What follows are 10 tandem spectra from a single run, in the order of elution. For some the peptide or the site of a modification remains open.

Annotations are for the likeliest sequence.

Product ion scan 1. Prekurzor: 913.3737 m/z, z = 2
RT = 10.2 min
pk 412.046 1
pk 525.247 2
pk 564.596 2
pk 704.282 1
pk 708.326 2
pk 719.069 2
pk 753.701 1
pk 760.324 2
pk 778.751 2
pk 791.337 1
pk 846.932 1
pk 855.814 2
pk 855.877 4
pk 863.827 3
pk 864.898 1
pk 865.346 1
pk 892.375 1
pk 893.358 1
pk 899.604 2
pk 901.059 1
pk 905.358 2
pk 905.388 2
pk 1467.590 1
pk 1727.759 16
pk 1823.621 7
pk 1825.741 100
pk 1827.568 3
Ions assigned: 1825.741 [precursor+], 525.247 [b5-H3PO4+], 791.337 [b16-H3PO4++], 1467.590 [y14+], 893.358 [b8+]
Shortlist:
- DSRPS[Phospho]QAAGDNQGDEAK [0.75]
- DS[Phospho]RPSQAAGDNQGDEAK [0.10]
Same sequence; the site is what is uncertain.
Organism: Homo sapiens

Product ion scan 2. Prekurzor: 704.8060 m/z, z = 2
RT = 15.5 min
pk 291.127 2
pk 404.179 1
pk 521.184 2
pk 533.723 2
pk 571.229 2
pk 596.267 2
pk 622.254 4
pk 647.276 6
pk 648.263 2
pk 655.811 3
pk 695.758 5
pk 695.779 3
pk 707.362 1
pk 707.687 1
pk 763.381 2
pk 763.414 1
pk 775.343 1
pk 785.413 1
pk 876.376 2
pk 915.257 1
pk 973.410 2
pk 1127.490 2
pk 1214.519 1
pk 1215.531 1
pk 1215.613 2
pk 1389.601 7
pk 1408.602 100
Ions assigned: 1408.602 [precursor+], 655.811 [precursor-H3PO4++], 876.376 [y8+], 973.410 [y9+], 571.229 [y4-NH3+], 1127.490 [y11+], 1215.531 [y12+ iso1], 1214.519 [y12+]
Shortlist:
- HGSGPPSSGGGLY[Phospho]R [0.80]
- HGSGPPSS[Phospho]GGGLYR [0.05]
Same sequence; the site is what is uncertain.
Organism: Homo sapiens

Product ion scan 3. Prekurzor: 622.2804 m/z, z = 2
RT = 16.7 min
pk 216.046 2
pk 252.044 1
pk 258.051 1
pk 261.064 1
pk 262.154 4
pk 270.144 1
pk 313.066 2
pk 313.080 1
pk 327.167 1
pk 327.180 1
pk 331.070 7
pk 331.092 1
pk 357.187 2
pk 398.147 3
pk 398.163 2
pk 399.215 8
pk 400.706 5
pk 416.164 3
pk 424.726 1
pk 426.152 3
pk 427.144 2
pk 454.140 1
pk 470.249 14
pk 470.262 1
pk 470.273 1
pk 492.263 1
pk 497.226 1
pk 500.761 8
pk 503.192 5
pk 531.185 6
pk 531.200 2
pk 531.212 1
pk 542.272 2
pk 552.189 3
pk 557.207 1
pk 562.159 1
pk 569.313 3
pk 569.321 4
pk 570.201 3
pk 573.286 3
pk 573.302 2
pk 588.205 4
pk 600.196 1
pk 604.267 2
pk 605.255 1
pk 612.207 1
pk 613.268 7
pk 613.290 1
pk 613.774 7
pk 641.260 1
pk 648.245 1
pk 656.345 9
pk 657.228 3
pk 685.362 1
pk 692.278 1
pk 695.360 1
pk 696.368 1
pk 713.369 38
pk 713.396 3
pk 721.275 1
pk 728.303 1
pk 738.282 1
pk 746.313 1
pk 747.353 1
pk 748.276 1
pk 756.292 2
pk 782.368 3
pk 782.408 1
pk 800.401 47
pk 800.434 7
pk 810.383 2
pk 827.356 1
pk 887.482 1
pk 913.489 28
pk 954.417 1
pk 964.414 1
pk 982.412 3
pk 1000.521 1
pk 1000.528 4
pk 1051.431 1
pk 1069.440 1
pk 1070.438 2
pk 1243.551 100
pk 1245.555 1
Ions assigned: 1243.551 [precursor+], 800.401 [y8+], 713.369 [y7+], 913.489 [y9+], 470.249 [y4+], 656.345 [y6+], 500.761 [y10++], 399.215 [y3+], 331.070 [b2+], 613.774 [precursor-NH3++], 613.268 [precursor-H2O++], 531.185 [b4+], 400.706 [y8++], 503.192 [a4+], 588.205 [b5+], 262.154 [y2+], 982.412 [b9+], 573.286 [precursor-H3PO4++], 657.228 [b6-H2O+], 569.313 [y5+], 416.164 [a3+], 570.201 [b5-H2O+], 216.046 [a1+], 1070.438 [b10+ iso1], 756.292 [b7-H2O+], 357.187 [y7++], 1069.440 [b10+], 695.360 [y7-H2O+], 1000.521 [y10+], 1051.431 [b10-H2O+]
Shortlist:
- Y[Phospho]SLSGSVAHSR [0.99]
Elemental formula: C49H79N16O20P | Backbone bonds with an ion: 10 of 10 | Organism: Homo sapiens

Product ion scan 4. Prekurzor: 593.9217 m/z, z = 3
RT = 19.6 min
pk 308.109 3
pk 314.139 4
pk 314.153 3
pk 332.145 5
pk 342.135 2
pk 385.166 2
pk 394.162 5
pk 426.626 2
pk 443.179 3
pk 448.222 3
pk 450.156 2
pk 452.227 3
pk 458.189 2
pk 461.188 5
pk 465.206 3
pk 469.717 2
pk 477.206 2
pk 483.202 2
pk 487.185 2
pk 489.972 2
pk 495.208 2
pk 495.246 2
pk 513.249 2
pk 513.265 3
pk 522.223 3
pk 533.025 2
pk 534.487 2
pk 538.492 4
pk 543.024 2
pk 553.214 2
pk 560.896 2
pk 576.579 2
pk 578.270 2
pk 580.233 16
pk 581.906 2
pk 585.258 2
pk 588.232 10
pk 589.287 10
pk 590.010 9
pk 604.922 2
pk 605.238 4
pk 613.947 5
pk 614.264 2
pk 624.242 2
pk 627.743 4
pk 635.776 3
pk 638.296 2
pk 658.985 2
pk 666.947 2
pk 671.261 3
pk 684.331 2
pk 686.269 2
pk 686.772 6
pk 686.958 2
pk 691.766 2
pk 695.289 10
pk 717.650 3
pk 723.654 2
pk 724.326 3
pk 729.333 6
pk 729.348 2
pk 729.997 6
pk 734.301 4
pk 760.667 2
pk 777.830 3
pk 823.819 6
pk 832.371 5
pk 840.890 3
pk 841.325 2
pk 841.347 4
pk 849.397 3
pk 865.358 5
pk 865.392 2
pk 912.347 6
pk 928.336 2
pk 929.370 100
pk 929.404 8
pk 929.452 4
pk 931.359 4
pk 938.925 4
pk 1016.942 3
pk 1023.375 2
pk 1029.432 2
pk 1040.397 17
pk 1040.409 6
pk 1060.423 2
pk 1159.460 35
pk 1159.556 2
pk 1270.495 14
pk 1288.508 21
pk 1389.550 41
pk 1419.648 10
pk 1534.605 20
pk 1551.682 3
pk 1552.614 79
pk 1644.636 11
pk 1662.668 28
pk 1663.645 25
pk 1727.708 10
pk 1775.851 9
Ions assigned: 929.370 [y6+], 1552.614 [y11+], 1389.550 [y10+], 1159.460 [y8+], 1662.668 [y12-H2O+], 1663.645 [y12-NH3+], 1288.508 [y9+], 1534.605 [y11-H2O+], 1040.397 [y7-H2O+], 580.233 [y8++], 1270.495 [y9-H2O+], 589.287 [y4+], 912.347 [y6-NH3+], 686.772 [y10-NH3++], 394.162 [int YTE], 332.145 [int TET], 461.188 [int TETE], 314.139 [int TET-H2O], 452.227 [y3+], 522.223 [int QYTE], 686.269 [y10-H2O++], 560.896 [y12+++], 495.208 [int YTET]
Shortlist:
- VQYTETEPY[Phospho]HNYR [0.95]
Elemental formula: C76H107N20O28P | Backbone bonds with an ion: 8 of 12 | Organism: Homo sapiens

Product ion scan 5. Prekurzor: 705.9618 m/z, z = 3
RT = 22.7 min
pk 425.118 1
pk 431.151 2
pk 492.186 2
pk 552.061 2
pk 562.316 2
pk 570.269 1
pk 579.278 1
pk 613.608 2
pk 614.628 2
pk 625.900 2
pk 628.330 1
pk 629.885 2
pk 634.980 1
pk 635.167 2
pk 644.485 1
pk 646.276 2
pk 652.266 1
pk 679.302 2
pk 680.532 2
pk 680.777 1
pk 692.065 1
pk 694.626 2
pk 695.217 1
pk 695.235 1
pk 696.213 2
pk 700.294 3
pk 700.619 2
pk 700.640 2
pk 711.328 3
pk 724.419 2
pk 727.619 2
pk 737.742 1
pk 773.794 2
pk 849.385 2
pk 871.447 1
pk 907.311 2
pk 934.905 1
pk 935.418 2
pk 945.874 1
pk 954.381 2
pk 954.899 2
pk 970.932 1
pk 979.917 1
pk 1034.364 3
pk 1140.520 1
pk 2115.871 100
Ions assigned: 1034.364 [b10+], 711.328 [y12++], 700.294 [precursor-NH3+++], 954.381 [y16++], 570.269 [y9++], 945.874 [y16-NH3++], 695.217 [b6+], 871.447 [y7-H3PO4+]
Shortlist:
- AHAY[Phospho]GDPNAGLNS[Phospho]QLHYK [0.55]
- AHAY[Phospho]GDPNAGLNSQLHY[Phospho]K [0.35]
Same sequence; the site is what is uncertain.
Organism: Homo sapiens

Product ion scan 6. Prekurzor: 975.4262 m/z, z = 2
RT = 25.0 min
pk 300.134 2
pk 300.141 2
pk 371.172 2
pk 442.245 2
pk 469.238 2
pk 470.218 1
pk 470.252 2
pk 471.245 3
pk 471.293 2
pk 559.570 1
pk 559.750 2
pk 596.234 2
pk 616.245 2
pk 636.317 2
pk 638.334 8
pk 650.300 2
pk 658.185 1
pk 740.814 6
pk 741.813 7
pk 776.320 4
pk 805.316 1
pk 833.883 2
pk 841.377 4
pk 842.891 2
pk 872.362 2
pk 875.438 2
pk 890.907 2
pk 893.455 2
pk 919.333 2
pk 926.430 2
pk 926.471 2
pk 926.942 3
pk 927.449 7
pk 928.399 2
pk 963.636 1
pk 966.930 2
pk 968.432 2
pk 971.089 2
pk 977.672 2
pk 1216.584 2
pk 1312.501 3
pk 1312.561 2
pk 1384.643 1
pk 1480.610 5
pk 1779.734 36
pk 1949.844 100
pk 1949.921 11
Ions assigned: 1949.844 [precursor+], 1779.734 [y18+], 638.334 [b7+], 740.814 [y15++], 1480.610 [y15+], 776.320 [y16++], 841.377 [y18-H3PO4++], 1312.501 [y13+], 371.172 [int MAPA], 890.907 [y19-H3PO4++], 926.430 [precursor-H3PO4++], 470.252 [b5+], 966.930 [precursor-NH3++], 893.455 [b10+], 875.438 [b10-H2O+]
Shortlist:
- AVPMAPAPASPGSSNDS[Phospho]SAR [0.25]
- AVPMAPAPASPGSSNDSS[Phospho]AR [0.20]
- AVPMAPAPASPGSS[Phospho]NDSSAR [0.20]
- AVPMAPAPASPGS[Phospho]SNDSSAR [0.20]
Same sequence; the site is what is uncertain.
Organism: Homo sapiens

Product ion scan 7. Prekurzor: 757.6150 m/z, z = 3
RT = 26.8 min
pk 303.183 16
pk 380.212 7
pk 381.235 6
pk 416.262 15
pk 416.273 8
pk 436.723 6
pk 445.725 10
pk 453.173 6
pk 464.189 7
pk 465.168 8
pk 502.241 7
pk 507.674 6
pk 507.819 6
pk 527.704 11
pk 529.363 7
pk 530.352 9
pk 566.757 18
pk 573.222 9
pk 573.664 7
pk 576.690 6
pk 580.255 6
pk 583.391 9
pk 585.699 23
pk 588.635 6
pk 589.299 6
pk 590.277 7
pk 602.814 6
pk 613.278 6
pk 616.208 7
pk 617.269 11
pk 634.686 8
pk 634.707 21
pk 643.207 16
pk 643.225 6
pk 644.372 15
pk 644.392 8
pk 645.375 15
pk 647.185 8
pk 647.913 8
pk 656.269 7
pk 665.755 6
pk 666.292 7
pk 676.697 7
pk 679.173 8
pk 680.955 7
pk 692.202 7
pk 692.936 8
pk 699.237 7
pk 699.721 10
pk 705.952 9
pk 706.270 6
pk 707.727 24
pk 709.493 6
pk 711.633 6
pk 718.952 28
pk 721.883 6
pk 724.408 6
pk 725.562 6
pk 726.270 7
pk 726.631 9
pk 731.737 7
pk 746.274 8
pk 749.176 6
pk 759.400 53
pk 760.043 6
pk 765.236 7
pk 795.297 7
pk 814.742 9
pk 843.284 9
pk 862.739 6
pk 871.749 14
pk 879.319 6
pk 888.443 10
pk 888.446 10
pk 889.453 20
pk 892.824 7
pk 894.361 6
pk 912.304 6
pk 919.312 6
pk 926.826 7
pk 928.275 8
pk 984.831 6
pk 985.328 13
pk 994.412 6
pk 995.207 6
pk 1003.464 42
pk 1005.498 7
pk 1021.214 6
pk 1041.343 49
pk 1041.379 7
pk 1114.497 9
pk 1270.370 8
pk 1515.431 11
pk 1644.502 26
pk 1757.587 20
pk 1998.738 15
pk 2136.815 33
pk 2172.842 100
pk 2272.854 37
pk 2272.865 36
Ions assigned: 759.400 [y6+], 1041.343 [b9-H3PO4+], 1003.464 [y8+], 1644.502 [b14-H3PO4+], 707.727 [b12-H3PO4++], 585.699 [b10-H3PO4++], 1757.587 [b15-H3PO4+], 566.757 [y9++], 303.183 [y2+], 643.207 [b11-H3PO4++], 416.262 [y3+], 644.372 [y5+], 1998.738 [b17-H3PO4+], 871.749 [b14++], 985.328 [b16++ iso1], 888.443 [y7+], 843.284 [b7+], 1114.497 [y9-H2O+], 634.686 [b10++], 928.275 [b15++], 502.241 [y8++], 765.236 [b13-H3PO4++], 692.202 [b11++], 984.831 [b16++], 862.739 [b14-H2O++], 912.304 [b8-H3PO4+], 706.270 [y11-NH3++]
Shortlist:
- KTSS[Phospho]DDES[Phospho]EEDEDDLLQR [0.25]
- KTS[Phospho]SDDES[Phospho]EEDEDDLLQR [0.20]
- KTS[Phospho]S[Phospho]DDESEEDEDDLLQR [0.20]
- KT[Phospho]S[Phospho]SDDESEEDEDDLLQR [0.15]
Same sequence; the site is what is uncertain.

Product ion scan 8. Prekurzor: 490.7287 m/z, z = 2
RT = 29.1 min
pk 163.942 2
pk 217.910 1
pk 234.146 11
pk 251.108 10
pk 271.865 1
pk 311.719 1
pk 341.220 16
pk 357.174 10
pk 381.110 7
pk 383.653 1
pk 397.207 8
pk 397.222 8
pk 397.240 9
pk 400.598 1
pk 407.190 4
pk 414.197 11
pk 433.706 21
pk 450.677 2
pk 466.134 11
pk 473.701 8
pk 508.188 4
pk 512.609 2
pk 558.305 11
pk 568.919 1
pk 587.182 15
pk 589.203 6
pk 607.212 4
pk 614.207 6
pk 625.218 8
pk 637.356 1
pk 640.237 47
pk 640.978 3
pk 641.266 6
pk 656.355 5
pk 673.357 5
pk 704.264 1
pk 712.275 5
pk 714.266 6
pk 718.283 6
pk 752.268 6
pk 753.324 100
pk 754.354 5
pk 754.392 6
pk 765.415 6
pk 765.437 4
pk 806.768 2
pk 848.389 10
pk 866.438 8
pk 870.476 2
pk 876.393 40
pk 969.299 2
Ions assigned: 753.324 [y5+], 640.237 [y4+], 433.706 [y6++], 341.220 [b3+], 234.146 [y2+], 848.389 [y6-H2O+], 397.207 [y3+], 607.212 [int LY[Phospho]YS]
Shortlist:
- NLLY[Phospho]YSK [0.90]
- NLLYY[Phospho]SK [0.10]
Same sequence; the site is what is uncertain.
Elemental formula: C43H66N9O15P | Backbone bonds with an ion: 5 of 6 | Organism: Homo sapiens

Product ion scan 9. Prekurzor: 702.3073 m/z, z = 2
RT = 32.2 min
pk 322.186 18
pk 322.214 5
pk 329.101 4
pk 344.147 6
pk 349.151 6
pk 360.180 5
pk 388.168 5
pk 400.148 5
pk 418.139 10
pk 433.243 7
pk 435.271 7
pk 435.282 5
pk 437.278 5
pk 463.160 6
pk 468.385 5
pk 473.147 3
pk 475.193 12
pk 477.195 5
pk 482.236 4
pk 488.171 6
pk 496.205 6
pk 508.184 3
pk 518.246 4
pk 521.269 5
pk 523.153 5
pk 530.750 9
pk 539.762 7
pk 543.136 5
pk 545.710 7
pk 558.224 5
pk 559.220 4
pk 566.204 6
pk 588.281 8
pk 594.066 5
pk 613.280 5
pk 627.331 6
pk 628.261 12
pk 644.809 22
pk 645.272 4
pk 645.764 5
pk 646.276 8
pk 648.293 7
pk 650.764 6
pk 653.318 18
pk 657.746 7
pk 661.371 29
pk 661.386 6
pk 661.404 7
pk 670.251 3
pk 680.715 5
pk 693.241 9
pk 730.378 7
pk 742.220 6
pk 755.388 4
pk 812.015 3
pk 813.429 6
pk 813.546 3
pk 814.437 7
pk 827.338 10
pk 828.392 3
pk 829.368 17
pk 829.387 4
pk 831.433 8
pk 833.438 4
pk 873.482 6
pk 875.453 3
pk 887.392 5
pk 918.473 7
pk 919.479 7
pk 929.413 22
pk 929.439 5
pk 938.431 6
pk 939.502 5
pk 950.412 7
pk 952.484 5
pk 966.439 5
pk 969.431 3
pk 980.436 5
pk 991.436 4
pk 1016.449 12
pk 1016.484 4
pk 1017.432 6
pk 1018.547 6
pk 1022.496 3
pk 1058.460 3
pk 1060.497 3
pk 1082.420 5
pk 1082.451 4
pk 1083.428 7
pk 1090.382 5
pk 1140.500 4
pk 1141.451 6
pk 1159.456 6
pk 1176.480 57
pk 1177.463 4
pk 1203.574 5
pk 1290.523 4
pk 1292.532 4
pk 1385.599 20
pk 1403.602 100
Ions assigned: 1403.602 [precursor+], 1176.480 [y9+], 661.371 [y5+], 929.413 [y7+], 322.186 [y2+], 653.318 [precursor-H3PO4++], 475.193 [b4+], 1016.449 [y8+], 831.433 [y7-H3PO4+], 730.378 [y6-H3PO4+], 919.479 [y8-H3PO4+ iso1], 918.473 [y8-H3PO4+], 435.271 [y3+], 539.762 [y9-H3PO4++], 1159.456 [y9-NH3+], 463.160 [int NC[Carbamidomethyl]ST], 645.764 [y10++], 388.168 [b3+], 1082.420 [b9+], 1290.523 [y10+], 559.220 [b5-NH3+], 645.272 [b6-H3PO4+]
Shortlist:
- LNC[Carbamidomethyl]STS[Phospho]PEIFR [0.95]
Elemental formula: C56H91N16O22PS | Backbone bonds with an ion: 7 of 10 | Organism: Homo sapiens

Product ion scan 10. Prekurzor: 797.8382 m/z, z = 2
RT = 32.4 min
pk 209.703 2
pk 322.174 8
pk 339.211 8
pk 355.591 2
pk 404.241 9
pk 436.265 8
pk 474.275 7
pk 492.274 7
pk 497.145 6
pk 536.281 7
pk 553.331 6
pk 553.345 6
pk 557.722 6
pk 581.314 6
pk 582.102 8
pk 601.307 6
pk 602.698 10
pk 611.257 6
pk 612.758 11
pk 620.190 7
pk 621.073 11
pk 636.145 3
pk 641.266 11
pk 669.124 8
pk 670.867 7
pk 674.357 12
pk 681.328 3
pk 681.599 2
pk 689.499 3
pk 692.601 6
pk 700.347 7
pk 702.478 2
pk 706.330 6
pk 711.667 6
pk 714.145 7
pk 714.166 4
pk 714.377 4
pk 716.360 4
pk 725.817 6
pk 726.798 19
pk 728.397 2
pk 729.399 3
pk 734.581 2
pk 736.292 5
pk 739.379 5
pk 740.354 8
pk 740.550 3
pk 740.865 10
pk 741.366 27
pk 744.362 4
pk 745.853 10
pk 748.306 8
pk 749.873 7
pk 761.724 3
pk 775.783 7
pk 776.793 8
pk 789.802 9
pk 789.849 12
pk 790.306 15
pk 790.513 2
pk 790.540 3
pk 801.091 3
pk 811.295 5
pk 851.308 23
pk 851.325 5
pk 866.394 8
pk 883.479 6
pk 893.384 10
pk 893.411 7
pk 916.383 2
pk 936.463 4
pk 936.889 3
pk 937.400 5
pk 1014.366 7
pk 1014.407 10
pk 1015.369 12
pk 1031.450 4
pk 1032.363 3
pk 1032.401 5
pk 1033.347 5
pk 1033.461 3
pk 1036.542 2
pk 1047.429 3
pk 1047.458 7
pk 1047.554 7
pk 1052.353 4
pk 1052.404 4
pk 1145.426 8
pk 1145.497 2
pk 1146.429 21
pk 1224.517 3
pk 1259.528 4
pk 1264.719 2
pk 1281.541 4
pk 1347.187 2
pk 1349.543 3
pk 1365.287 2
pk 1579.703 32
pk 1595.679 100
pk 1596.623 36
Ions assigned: 851.308 [y7+], 726.798 [y14++], 612.758 [y10++], 641.266 [y11++], 1014.366 [y8+], 581.314 [b8+], 1281.541 [y11+], 744.362 [b9+], 1224.517 [y10+]
Shortlist:
- AAGGGGPLYGDGY[Phospho]GFR [0.90]
Elemental formula: C68H96N19O24P | Backbone bonds with an ion: 5 of 15 | Organism: Homo sapiens

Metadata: Sample species: Homo sapiens. HEK293T cells expressing GFP-fused SRC kinase domain variants were compared with GFP-only control cells. Phosphopeptides were enriched and analysed by phosphoproteomics to study the effects of the variants. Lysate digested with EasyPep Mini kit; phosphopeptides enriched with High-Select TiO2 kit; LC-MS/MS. Digestion was done with trypsin.